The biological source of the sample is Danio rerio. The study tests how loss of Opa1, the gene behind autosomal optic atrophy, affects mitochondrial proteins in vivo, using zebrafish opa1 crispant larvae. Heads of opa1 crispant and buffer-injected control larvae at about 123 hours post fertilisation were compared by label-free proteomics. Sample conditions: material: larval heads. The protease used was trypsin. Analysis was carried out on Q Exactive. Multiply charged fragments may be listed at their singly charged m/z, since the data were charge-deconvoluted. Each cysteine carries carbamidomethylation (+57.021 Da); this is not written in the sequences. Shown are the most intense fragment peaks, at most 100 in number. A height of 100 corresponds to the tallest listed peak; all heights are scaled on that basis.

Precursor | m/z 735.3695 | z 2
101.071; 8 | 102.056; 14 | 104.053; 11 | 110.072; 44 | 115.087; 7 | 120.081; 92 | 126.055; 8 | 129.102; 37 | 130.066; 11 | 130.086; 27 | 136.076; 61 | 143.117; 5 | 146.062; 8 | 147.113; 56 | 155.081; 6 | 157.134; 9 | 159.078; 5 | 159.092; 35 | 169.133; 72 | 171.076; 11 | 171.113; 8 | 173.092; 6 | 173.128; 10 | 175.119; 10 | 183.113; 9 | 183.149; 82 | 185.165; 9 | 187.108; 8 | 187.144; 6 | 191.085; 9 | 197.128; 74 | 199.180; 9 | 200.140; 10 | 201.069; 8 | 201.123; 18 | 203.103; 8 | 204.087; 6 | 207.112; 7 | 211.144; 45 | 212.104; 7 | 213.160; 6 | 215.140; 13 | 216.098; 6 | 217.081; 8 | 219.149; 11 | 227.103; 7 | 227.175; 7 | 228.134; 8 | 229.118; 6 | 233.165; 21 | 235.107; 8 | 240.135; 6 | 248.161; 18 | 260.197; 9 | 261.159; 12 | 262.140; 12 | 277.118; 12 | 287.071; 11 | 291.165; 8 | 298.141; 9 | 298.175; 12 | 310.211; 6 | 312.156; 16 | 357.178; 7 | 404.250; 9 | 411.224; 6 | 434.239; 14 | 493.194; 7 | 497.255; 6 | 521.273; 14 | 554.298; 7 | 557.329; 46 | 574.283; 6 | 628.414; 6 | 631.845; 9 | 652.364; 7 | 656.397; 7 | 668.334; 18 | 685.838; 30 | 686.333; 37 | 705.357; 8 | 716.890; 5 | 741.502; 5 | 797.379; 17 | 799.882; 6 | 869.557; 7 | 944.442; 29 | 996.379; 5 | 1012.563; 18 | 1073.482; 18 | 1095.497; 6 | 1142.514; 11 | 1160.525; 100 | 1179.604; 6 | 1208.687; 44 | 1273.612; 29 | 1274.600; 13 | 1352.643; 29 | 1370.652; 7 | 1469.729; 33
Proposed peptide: VPLSEFEFSWTK
Assignment confidence: 0.99
Not ruled out: none in contention
Formula: C71H100N14O20; Calculated mass: 1468.7238 Da; Mass error: +0.4 ppm; Share of listed intensity explained: 46%; Bonds covered: 11 of 11; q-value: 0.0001; Protein match: ATP-dependent RNA helicase (ddx18, Q6DRL1); Taxon: Danio rerio; Neutral mass: 1468.724 Da; Stretches of unproven order: none
Marked peaks: 1160.525 [y9]; 120.081 [imm. F]; 197.128 [b2]; 169.133 [a2]; 147.113 [y1]; 129.102 [y1-H2O]; 159.092 [imm. W]; 1469.729 [precursor]; 685.838 [y11++]; 1352.643 [y11-H2O]; 1273.612 [y10]; 944.442 [y7]; 130.086 [y1-NH3]; 1073.482 [y8]; 248.161 [y2]; 668.334 [y5]; 797.379 [y6]; 521.273 [y4]; 434.239 [y3]; 102.056 [imm. E]; 298.175 [internal PLS]; 1142.514 [y9-H2O]; 1370.652 [y11]; 493.194 [internal SEFE]; 574.283 [internal PLSEF]; 310.211 [b3]